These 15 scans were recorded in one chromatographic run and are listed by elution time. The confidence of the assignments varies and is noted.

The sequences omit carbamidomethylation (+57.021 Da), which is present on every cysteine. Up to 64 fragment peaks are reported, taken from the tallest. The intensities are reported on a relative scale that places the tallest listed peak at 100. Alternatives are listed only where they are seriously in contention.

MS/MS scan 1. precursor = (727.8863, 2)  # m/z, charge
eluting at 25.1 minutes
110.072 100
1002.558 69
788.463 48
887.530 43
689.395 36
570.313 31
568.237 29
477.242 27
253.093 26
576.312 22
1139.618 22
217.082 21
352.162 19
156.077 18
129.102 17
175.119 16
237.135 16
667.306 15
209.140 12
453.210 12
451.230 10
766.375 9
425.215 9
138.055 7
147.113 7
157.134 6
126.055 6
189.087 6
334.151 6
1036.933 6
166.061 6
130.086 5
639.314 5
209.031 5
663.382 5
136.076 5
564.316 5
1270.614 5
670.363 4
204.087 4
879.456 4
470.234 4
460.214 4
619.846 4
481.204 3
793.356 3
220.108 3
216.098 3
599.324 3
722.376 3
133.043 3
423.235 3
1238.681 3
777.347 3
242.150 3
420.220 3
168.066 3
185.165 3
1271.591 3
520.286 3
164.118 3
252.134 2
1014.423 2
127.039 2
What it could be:
1) SQ[+0.9840]VHDVVLVGGSTR: 0.98
Calculated mass: 1453.7525 Da
Mass error: +3.8 ppm
Cleavages seen: 10 of 13
Protein match: Chaperone protein DnaK (M513_02876, A0A085MFV2)
Residues: 328-341
Order not shown by the fragments: S1-Q2, G11-T13
Peak labels: 110.07 immonium H, 1002.56 y10, 788.46 y8, 887.53 y9, 689.40 y7, 570.31 y11++, 568.24 b5, 477.24 y5, 253.09 internal HD, 576.31 y6, 1139.62 y11, 217.08 b2, 352.16 internal VHD, 175.12 y1, 237.14 internal VH, 667.31 b6, 209.14 internal VH-CO, 453.21 b4, 451.23 internal VHDV, 766.38 b7, 425.22 a4, 189.09 a2, 639.31 a6, 879.46 b8, 460.21 y5-NH3, 619.85 y12++, 481.20 internal Q[+0.9840]VHD, 1238.68 y12, 420.22 y4

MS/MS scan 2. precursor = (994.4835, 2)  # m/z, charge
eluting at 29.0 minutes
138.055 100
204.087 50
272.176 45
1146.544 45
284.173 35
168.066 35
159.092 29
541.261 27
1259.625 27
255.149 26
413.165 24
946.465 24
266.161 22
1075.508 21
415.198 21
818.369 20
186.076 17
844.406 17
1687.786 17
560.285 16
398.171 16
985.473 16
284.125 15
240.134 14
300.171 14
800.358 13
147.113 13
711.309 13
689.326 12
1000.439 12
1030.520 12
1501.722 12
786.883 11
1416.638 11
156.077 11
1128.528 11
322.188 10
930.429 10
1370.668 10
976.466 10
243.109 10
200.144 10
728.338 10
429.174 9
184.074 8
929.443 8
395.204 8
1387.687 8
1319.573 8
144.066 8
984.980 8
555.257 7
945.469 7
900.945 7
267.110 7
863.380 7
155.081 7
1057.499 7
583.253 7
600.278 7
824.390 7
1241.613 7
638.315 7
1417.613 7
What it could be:
1) WLDANQLAEKEEFEHK picked at isotope +1: 0.99
Calculated mass: 1985.9483 Da
Cleavages seen: 14 of 15
Protein match: Chaperone protein DnaK (M513_02876, A0A085MFV2)
Residues: 579-594
Order not shown by the fragments: F13-E14
Peak labels: 272.18 a2, 1146.54 y9, 284.17 y2, 159.09 immonium W, 1259.63 y10, 946.47 y7, 266.16 y2-H2O, 1075.51 y8, 415.20 b3, 818.37 y6, 844.41 y14++, 1687.79 y14, 560.29 y4, 985.47 p-NH3++, 300.17 b2, 800.36 y6-H2O, 147.11 y1, 711.31 b6-NH3, 689.33 y5, 1501.72 y12, 786.88 y13++, 1128.53 y9-H2O, 1370.67 y11-NH3, 243.11 internal NQ, 728.34 b6, 429.17 internal DANQ, 929.44 y7-NH3, 395.20 y3-H2O, 1387.69 y11, 984.98 p-H2O++, 900.95 y15++, 267.11 internal EH, 1057.50 y8-H2O, 583.25 b5-NH3, 600.28 b5, 824.39 b7-NH3, 1241.61 y10-H2O

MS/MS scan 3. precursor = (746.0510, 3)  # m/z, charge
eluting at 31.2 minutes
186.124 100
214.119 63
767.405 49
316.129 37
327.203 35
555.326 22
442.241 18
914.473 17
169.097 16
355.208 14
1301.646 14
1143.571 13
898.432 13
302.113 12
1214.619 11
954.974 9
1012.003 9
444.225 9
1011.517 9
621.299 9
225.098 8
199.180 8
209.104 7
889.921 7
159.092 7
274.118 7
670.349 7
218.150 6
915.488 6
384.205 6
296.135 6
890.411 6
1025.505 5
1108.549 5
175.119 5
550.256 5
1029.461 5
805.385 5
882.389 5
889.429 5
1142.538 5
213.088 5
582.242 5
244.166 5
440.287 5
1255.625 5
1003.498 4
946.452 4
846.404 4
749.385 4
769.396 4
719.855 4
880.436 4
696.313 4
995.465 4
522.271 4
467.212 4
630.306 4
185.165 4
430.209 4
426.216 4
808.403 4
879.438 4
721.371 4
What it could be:
1) NVIIWGNHSATQFPDISHAK picked at isotope +1: 0.99
Calculated mass: 2234.1232 Da
Cleavages seen: 15 of 19
Protein match: Malate dehydrogenase (M513_08209, A0A085N797)
Residues: 181-200
Order not shown by the fragments: N1-V2, G6-N7, T11-Q12, A19-K20
Peak labels: 186.12 a2, 214.12 b2, 767.41 y7, 327.20 b3, 555.33 y5, 442.24 y4, 914.47 y8, 355.21 y3, 1301.65 y12, 1143.57 y10, 898.43 y16++, 1214.62 y11, 954.97 y17++, 1011.52 y18++, 621.30 internal PDISHA, 225.10 internal HS, 209.10 internal HA, 889.92 y16-NH3++, 159.09 immonium W, 670.35 y6, 218.15 y2, 384.21 y7++, 296.14 internal HSA, 1025.51 y9-NH3, 805.39 y15++, 889.43 y16-H2O++, 213.09 internal PD, 440.29 b4, 1003.50 b9-H2O, 946.45 y17-NH3++, 749.39 y7-H2O, 719.86 y13++

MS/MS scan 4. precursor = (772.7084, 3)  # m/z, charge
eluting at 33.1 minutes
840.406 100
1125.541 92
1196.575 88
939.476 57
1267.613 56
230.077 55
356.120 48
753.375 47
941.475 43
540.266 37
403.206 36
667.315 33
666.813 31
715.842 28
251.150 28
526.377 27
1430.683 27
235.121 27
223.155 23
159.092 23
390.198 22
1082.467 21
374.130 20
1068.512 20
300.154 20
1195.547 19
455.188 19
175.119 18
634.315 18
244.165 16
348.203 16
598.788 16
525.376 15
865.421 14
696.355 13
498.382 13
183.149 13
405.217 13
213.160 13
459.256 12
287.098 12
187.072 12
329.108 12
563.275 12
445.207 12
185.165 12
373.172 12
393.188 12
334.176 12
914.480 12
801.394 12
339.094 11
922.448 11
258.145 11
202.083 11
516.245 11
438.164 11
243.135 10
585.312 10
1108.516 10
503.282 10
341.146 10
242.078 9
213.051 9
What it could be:
1) NDGSVLQ[+0.9840]GLYAAGEVSGGVHGGNR picked at isotope +1: 0.70
2) NDGSVLQGLYAAGEVSGGVHGGNR picked at isotope +2: 0.15
The extra dalton could be deamidation or an isotope peak.
Protein match: fumarate reductase (NADH) (M513_05825, A0A085NAE4)
Residues: 455-478
Peak labels under the best match: 840.41 y9, 1125.54 y12, 1196.58 y13, 939.48 y10, 1267.61 y14, 230.08 b2, 356.12 b4-H2O, 753.38 y8, 540.27 y5, 403.21 y4, 715.84 y15++, 1430.68 y15, 374.13 b4, 1068.51 y11, 300.15 internal LQ[+0.9840]G, 455.19 b5-H2O, 175.12 y1, 634.32 y14++, 598.79 y13++, 865.42 y18++, 696.36 y7, 405.22 internal GLYA, 213.16 internal VL, 287.10 b3, 187.07 internal Q[+0.9840]G, 563.28 y12++, 185.17 internal VL-CO, 373.17 internal GEVS, 334.18 internal GLY, 922.45 y10-NH3, 202.08 a2, 243.14 internal LQ[+0.9840], 1108.52 y12-NH3, 213.05 b2-NH3

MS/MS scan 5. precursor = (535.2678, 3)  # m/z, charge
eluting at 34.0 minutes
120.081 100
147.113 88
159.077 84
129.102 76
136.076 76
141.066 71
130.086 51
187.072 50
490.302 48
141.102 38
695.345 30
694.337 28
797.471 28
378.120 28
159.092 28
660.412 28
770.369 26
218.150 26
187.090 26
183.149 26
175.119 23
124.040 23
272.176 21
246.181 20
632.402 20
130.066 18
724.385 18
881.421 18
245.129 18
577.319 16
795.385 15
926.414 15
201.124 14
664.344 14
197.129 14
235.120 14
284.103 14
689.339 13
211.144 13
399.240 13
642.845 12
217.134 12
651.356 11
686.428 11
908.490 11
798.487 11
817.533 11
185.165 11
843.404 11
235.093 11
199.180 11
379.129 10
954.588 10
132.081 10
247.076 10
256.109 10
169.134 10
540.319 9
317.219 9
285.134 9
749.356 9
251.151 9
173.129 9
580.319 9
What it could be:
1) GEMMDLQHGLPFVK picked at isotope +2: 0.99
Calculated mass: 1600.7742 Da
Cleavages seen: 9 of 13
Order not shown by the fragments: G1-E2, D5-Q7, G9-L10
Peak labels: 120.08 immonium F, 147.11 y1, 159.08 a2, 129.10 y1-H2O, 130.09 y1-NH3, 187.07 b2, 490.30 y4, 797.47 y7, 660.41 y6, 246.18 y2, 577.32 y10++, 197.13 y3++, 399.24 y7++, 642.85 y11++, 908.49 y8-NH3

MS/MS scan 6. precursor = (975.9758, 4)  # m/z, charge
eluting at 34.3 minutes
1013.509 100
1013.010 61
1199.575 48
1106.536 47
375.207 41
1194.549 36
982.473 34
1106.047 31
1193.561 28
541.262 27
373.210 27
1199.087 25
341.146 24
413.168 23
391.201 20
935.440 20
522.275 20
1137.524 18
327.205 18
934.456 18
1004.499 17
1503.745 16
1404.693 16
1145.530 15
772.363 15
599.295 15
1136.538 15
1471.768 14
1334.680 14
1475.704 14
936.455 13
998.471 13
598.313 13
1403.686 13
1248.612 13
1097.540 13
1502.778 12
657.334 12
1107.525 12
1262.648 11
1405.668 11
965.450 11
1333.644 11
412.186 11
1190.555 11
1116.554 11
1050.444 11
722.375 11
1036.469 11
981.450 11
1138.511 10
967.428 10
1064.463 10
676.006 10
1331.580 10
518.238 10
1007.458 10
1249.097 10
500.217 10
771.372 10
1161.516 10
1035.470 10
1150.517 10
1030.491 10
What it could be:
1) RSGEQVN[+0.9840]YTTGPIVWGEPGTNGQHAFYQLIHQGTR picked at isotope +1: 0.65
2) RSGEQVNYTTGPIVWGEPGTNGQHAFYQLIHQ[+0.9840]GTR picked at isotope +1: 0.10
3) RSGEQVNYTTGPIVWGEPGTN[+0.9840]GQHAFYQLIHQGTR picked at isotope +1: 0.05
4) RSGEQVNYTTGPIVWGEPGTNGQHAFYQ[+0.9840]LIHQGTR picked at isotope +1: 0.05
Protein match: Glucose-6-phosphate isomerase (M513_06373, A0A085M671)
Residues: 516-550
Peak labels under the best match: 1013.51 y18++ 13C, 1013.01 y18++, 1194.55 b11, 1106.05 y20++, 1199.09 y21++, 341.15 internal GEPG, 935.44 b8, 1137.52 b10, 1004.50 y18-NH3++, 1503.75 b14, 1404.69 b13, 772.36 b7, 598.31 y5, 1248.61 y22++, 1097.54 y20-NH3++, 657.33 b6, 1262.65 y10, 412.19 b4-H2O, 1190.56 y21-NH3++, 1036.47 b9

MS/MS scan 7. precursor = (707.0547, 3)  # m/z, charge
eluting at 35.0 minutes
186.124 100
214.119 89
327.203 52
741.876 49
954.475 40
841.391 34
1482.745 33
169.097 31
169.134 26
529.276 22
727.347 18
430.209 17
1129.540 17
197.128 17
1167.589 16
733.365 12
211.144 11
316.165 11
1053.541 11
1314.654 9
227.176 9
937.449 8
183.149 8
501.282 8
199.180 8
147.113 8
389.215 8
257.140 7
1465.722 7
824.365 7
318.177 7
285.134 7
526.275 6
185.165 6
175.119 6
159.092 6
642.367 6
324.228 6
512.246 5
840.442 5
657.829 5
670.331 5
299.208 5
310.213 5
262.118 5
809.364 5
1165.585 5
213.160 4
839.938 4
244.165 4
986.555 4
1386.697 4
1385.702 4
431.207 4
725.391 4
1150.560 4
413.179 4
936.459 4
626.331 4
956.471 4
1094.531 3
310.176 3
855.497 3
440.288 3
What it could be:
1) NVILPVPAFNVINGGSHAGNK picked at isotope +1: 0.99
Calculated mass: 2117.1382 Da
Cleavages seen: 16 of 20
Order not shown by the fragments: N1-V2, P5-V6, G15-S16, G19-N20
Peak labels: 186.12 a2, 214.12 b2, 327.20 b3, 741.88 y15++, 954.48 y10, 841.39 y9, 1482.75 y15, 169.10 internal PA, 169.13 internal PV-CO, 529.28 internal PAFNV, 727.35 y8, 430.21 internal PAFN, 197.13 internal PV, 1167.59 y12, 733.37 y15-NH3++, 211.14 internal LP, 316.17 internal PAF, 1053.54 y11, 1314.65 y13, 227.18 internal IL, 937.45 y10-NH3, 183.15 internal LP-CO, 199.18 internal IL-CO, 147.11 y1, 389.22 y4, 1465.72 y15-NH3, 824.37 y9-NH3, 318.18 y3, 526.28 y5, 185.17 internal VI-CO, 324.23 internal ILP, 840.44 y17++ 13C, 657.83 y13++, 670.33 y7, 299.21 a3, 310.21 internal LPV, 262.12 internal FN, 213.16 internal VI, 839.94 y17++, 1386.70 y14 13C, 1385.70 y14, 1150.56 y12-NH3, 936.46 y10-H2O, 626.33 internal PVPAFN, 310.18 b3-NH3, 440.29 b4

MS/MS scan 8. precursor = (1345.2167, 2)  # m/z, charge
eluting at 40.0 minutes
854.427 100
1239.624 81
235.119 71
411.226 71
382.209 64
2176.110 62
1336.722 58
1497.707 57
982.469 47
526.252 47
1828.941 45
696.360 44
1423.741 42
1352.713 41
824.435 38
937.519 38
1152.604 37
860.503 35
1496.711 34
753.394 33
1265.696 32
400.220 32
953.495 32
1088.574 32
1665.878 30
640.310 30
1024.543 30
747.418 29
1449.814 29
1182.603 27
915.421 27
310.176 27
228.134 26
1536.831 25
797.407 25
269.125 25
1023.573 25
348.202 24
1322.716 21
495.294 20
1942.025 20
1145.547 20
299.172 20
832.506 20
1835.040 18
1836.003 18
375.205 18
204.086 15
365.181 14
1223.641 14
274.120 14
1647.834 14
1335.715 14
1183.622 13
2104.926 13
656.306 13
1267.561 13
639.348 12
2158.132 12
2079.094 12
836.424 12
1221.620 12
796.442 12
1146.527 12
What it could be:
1) INATLPHLYELALGGTAVGTGLN[+0.9840]TYK picked at isotope +1: 0.90
Calculated mass: 2687.4170 Da
Cleavages seen: 21 of 25
Order not shown by the fragments: I1-N2, G15-T16, G21-L22, Y25-K26
Peak labels: 854.43 y8, 1239.62 y13, 235.12 internal PH, 411.23 y3, 382.21 b4-H2O, 2176.11 y21, 1336.72 b12, 526.25 y4, 1828.94 y18, 696.36 y6, 1423.74 y15, 1352.71 y14, 824.44 b16-NH3++, 937.52 b19-H2O++, 1152.60 b10, 860.50 b8, 753.39 internal PHLYEL, 1265.70 b11, 400.22 b4, 953.50 y9, 1088.57 y21++, 1665.88 y17, 640.31 internal PHLYE, 1024.54 y10, 747.42 b7, 1449.81 b13, 1182.60 y12, 310.18 y2, 228.13 b2, 1536.83 y16, 797.41 y7, 1023.57 b9, 348.20 internal LPH, 495.29 b5-H2O, 1942.03 y19, 299.17 b3, 832.51 a8, 1335.72 p-H2O++, 2158.13 y21-H2O, 2079.09 y20, 836.42 y8-H2O, 1221.62 y13-H2O

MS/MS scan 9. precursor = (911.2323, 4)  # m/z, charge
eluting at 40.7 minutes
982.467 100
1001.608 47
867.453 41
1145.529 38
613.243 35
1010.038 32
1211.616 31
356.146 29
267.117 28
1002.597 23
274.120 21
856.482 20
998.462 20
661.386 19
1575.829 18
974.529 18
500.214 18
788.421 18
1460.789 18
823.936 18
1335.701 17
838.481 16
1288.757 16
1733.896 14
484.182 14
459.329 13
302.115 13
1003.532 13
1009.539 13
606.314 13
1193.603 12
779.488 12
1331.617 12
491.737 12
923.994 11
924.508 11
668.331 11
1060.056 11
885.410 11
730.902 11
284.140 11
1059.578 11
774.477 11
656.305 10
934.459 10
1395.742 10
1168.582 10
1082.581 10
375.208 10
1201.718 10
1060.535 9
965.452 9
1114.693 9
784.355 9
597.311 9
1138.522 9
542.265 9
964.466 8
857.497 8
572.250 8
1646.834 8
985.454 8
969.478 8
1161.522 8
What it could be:
1) EISKPVTTPEEIAQVATISAN[+0.9840]GDSSIGGLISDALKK picked at isotope +1: 0.90
Calculated mass: 3639.9095 Da
Cleavages seen: 19 of 35
Order not shown by the fragments: E1-T8, P9-E10, I12-A13, G22-D23, G27-L29, S31-D32, A33-K36
Peak labels: 1001.61 y10, 867.45 y18++, 1010.04 y21++, 1211.62 b11, 356.15 internal PEE, 856.48 b8, 661.39 y6, 1575.83 y16, 974.53 y20++, 788.42 y16++, 1460.79 y15, 823.94 y17++, 1335.70 y27-H2O++, 838.48 b8-H2O, 1288.76 y13, 1733.90 y18, 459.33 y4, 606.31 b11++, 1193.60 b11-H2O, 923.99 y19++, 668.33 internal PEEIAQ, 730.90 y15++, 1059.58 y22++, 774.48 y7, 1395.74 b13, 1168.58 b23-NH3++, 1082.58 b10, 1201.72 y12, 1114.69 y11, 597.31 b11-H2O++

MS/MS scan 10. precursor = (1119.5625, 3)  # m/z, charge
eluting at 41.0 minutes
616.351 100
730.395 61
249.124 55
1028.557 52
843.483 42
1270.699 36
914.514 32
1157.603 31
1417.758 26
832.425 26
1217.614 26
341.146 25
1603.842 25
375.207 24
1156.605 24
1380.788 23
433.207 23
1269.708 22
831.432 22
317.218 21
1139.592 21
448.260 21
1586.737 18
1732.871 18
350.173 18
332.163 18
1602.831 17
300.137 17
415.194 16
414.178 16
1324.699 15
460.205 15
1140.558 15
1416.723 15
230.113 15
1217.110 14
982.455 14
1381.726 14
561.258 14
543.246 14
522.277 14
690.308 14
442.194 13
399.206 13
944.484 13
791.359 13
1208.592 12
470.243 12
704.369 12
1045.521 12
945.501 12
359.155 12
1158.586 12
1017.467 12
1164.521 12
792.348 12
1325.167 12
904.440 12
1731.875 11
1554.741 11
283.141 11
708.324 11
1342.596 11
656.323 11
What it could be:
1) TFTTQETITNAESAKEWFLQ[+0.9840]NAINPAMVAK picked at isotope +1: 0.75
2) TFTTQETITNAESAKEWFLQNAINPAMVAK picked at isotope +2: 0.05
3) other: 0.20
The extra dalton could be deamidation or an isotope peak.
Protein match: Glucose-6-phosphate isomerase (M513_06373, A0A085M671)
Residues: 362-391
Peak labels under the best match: 616.35 y6, 730.40 y7, 249.12 b2, 1028.56 y10, 843.48 y8, 1270.70 y12, 914.51 y9, 1157.60 y11, 1417.76 y13, 1217.61 y22++, 341.15 internal TQE-H2O, 1603.84 y14, 433.21 b4-H2O, 317.22 y3, 448.26 y4, 1732.87 y15, 350.17 b3, 332.16 b3-H2O, 300.14 internal PAM, 1324.70 y24++, 460.21 internal TTQE, 1140.56 y11-NH3, 230.11 internal TQ, 690.31 b6-H2O, 399.21 internal PAMV, 791.36 b7-H2O, 1208.59 b11, 470.24 internal PAMVA, 359.16 internal TQE, 1158.59 y21-NH3++, 792.35 b7-NH3, 904.44 b8-H2O, 283.14 internal NPA, 708.32 b6

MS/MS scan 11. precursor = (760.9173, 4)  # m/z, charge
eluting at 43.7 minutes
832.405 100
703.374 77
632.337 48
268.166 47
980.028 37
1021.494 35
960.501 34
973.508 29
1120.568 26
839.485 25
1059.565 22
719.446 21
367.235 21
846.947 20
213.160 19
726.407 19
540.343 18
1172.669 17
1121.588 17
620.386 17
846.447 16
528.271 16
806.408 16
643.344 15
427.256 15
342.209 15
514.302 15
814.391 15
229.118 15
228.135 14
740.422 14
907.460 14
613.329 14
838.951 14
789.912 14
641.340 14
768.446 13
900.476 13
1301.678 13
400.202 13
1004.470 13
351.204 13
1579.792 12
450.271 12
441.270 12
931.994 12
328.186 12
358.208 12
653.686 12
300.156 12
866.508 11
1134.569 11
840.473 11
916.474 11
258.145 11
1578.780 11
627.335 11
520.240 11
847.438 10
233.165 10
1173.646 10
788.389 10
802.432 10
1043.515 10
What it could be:
1) VVIDLIDAIQ[+0.9840]PGIINYELVKPGATTEEK picked at isotope +1: 0.45
2) VVIDLIDAIQPGIINYELVKPGATTEEK picked at isotope +2: 0.40
3) other: 0.15
The extra dalton could be deamidation or an isotope peak.
Peak labels under the best match: 832.41 y8, 268.17 internal PGI, 980.03 y18++, 960.50 y9, 839.49 b8, 1059.57 y10, 846.95 y15++ 13C, 540.34 b5, 1172.67 y11, 846.45 y15++, 427.26 b4, 814.39 y8-H2O, 789.91 y14++, 768.45 b7, 1301.68 y12, 1579.79 y14 13C, 441.27 internal VIDL, 328.19 internal VID, 653.69 y18+++, 300.16 internal IDA, 258.15 y2-H2O, 1578.78 y14, 520.24 internal INYE

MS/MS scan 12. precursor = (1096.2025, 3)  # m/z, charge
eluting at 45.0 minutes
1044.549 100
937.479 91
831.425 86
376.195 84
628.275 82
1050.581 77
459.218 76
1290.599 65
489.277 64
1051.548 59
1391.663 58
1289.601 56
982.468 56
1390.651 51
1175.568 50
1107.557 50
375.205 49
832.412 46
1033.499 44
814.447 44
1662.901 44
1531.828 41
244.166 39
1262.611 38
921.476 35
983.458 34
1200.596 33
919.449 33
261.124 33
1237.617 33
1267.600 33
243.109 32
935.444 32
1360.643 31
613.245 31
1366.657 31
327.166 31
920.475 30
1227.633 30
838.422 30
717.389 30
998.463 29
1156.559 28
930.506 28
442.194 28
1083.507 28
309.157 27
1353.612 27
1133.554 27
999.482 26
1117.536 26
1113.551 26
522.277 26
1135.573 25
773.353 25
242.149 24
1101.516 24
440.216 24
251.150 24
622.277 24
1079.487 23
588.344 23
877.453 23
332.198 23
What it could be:
1) LDDHFPLVIWQTGSGTQTN[+0.9840]MNVNEVISNR: 0.90
Calculated mass: 3285.5724 Da
Mass error: +4.0 ppm
Cleavages seen: 14 of 28
Order not shown by the fragments: L1-F5, P6-L7, W10-Q17, S27-R29
Peak labels: 1044.55 y9, 937.48 b8, 831.43 y7, 376.20 y3, 628.28 b5, 1050.58 b9, 1290.60 y11, 489.28 y4, 1391.66 y12, 1390.65 b25-H2O++, 1175.57 y10, 838.42 b7, 717.39 y6, 930.51 y8, 588.34 y5

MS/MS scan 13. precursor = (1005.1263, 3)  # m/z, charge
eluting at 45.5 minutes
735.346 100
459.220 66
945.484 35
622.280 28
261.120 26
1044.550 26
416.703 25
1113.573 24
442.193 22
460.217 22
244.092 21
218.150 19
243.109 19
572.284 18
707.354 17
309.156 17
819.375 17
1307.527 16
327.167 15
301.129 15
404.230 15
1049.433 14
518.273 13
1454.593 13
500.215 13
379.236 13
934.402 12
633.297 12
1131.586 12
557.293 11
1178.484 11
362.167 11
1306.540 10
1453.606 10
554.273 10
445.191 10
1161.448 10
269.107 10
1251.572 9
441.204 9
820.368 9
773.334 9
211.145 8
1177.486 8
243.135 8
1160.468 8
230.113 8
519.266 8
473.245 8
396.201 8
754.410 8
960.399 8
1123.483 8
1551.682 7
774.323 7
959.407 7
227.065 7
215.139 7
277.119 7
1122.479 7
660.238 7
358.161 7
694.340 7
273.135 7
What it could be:
1) HYLSAYPIVSIEDAFEQDDWDNWAK picked at isotope +1: 0.90
2) HYLSAYPIVSIEDAFEQ[+0.9840]DDWDNWAK: 0.10
The extra dalton could be deamidation or an isotope peak.
Calculated mass: 3011.3614 Da
Cleavages seen: 17 of 24
Order not shown by the fragments: H1-Y2, L3-A5, I11-A14, A24-K25
Peak labels under the best match: 735.35 b6, 945.48 b8, 1044.55 b9, 416.70 b7++, 1113.57 b10-H2O, 244.09 internal QD, 218.15 y2, 572.28 b5, 707.35 a6, 819.38 y6, 301.13 b2, 404.23 y3, 1049.43 y8, 518.27 y4, 934.40 y7, 633.30 y5, 1131.59 b10, 557.29 b10-H2O++, 1178.48 y9 13C, 1306.54 y10, 1453.61 y11, 554.27 b5-H2O, 445.19 internal SIED, 211.15 internal PI, 1177.49 y9, 243.14 internal IE, 1160.47 y9-NH3, 473.25 b8++, 396.20 b3-H2O, 215.14 internal IE-CO, 277.12 internal FE, 358.16 internal IED, 273.14 a2

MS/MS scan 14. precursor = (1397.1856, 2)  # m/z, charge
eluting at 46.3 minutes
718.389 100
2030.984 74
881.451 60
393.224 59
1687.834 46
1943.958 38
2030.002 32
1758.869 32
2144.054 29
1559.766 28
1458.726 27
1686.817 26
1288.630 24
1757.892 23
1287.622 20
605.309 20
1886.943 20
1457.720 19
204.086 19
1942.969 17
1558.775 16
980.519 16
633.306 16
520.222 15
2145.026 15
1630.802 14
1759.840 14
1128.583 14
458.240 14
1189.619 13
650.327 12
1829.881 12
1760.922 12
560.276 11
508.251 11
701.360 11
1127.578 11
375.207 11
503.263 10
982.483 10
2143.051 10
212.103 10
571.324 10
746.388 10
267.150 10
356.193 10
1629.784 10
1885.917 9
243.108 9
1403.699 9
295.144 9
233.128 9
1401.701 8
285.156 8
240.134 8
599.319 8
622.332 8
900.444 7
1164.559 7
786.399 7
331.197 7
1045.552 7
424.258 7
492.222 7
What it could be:
1) FFAGNLLSGGAAGATGLCFVYPLDFAR picked at isotope +1: 0.65
2) FFAGN[+0.9840]LLSGGAAGATGLCFVYPLDFAR: 0.25
The extra dalton could be deamidation or an isotope peak.
Protein match: ADP/ATP translocase (M513_12527, A0A085MX83)
Residues: 135-161
Peak labels under the best match: 718.39 y6, 881.45 y7, 393.22 y3, 1687.83 y15 13C, 1943.96 y19 13C, 2030.00 y20, 2144.05 y21 13C, 1559.77 y13 13C, 1458.73 y12 13C, 1686.82 y15, 1288.63 y10 13C, 1757.89 y16, 1287.62 y10, 1457.72 y12, 1942.97 y19, 1558.78 y13, 980.52 y8, 633.31 b6-NH3, 520.22 b5-NH3, 1128.58 y22++, 650.33 b6, 508.25 y4, 701.36 y6-NH3, 1127.58 y9, 2143.05 y21, 746.39 b7-NH3, 267.15 a2, 356.19 internal AGNL, 1629.78 y14, 1885.92 y18, 243.11 internal AGN, 295.14 b2, 285.16 internal GNL, 622.33 a6

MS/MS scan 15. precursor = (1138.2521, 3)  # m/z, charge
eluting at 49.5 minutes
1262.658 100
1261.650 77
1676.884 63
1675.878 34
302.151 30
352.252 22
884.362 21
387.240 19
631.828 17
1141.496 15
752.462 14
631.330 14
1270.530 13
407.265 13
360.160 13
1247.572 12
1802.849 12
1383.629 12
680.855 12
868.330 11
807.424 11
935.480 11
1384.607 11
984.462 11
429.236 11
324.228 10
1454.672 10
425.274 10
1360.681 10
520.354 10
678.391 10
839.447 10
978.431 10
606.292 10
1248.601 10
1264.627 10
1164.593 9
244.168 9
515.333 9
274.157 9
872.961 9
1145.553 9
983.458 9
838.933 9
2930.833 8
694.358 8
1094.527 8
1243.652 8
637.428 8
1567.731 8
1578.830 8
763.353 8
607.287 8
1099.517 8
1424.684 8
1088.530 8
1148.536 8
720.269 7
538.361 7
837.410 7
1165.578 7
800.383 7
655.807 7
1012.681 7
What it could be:
1) ILGAHVIGPNAGEMIAEAVIALEYGASCEDIAR picked at isotope +2: 0.90
Calculated mass: 3409.7010 Da
Cleavages seen: 9 of 32
Order not shown by the fragments: I1-M14, I15-A18, G25-S27, C28-R33
Peak labels: 1141.50 y10, 1270.53 y11, 1383.63 y12, 680.86 b14++, 1454.67 y13, 1360.68 b14, 978.43 y9, 872.96 b18++, 1567.73 y14, 763.35 y6

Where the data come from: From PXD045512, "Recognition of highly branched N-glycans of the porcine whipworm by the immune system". The sample analysed here came from Trichuris suis. SDS-PAGE band excised, reduced, alkylated, in-gel trypsin digestion; nano-LC on Acclaim PepMap C18 (25 cm) with acetonitrile/formic acid gradient; Q Exactive HF Orbitrap, positive mode, top-10 HCD data-dependent acquisition. enzyme=trypsin.